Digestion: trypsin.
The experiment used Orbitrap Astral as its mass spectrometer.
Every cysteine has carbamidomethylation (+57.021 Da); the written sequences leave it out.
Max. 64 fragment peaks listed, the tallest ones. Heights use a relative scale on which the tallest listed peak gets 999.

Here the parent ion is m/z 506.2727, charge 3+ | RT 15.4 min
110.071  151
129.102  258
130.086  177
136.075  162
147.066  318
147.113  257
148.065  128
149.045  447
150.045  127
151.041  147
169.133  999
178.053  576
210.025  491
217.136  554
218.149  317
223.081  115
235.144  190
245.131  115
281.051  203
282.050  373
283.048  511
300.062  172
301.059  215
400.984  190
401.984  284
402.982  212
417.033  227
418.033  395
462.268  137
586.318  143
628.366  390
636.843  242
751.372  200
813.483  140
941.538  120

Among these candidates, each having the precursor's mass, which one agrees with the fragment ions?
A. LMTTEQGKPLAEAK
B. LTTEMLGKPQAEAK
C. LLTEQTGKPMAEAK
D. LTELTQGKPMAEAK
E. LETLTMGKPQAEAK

The answer is A.

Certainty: 99%
Fragment assignments: [(129.102, "y1-H2O"), (130.086, "y1-NH3"), (147.113, "y1"), (217.136, "a2"), (218.149, "y2"), (245.131, "b2"), (462.268, "y9-H2O++"), (586.318, "y11++"), (628.366, "y6"), (636.843, "y12++"), (813.483, "y8"), (941.538, "y9")]